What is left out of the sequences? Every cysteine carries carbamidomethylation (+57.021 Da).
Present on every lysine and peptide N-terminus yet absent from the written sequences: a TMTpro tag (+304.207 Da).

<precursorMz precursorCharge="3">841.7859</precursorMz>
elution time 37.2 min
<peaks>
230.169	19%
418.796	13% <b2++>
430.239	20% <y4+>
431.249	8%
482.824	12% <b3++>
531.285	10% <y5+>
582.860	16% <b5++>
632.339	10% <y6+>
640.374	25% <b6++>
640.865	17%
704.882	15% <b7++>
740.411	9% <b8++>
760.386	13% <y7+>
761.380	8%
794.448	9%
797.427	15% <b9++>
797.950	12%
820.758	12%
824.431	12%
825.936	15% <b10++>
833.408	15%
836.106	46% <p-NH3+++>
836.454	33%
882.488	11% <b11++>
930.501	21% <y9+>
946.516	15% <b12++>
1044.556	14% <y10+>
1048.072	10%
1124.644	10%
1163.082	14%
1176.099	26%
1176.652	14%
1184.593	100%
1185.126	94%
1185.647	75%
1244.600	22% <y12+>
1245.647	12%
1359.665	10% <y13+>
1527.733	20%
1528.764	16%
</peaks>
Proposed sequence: KVQAEDEANGLQTTPASR (confidence 0.99)
Mods: only the fixed ones | Mass error: -9.0 ppm | Matched intensity: 37% | Cleavages seen: 12 of 17 | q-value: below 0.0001 | Neutral mass: 2522.336 Da

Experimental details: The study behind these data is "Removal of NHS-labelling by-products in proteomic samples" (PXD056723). The study covers Homo sapiens and Bos taurus. Sample conditions: strain: Expi293; material: cell line tryptic peptides; treatment: Tris quench. The digesting enzyme was trypsin. Instrument and fragmentation method: Orbitrap Ascend, HCD.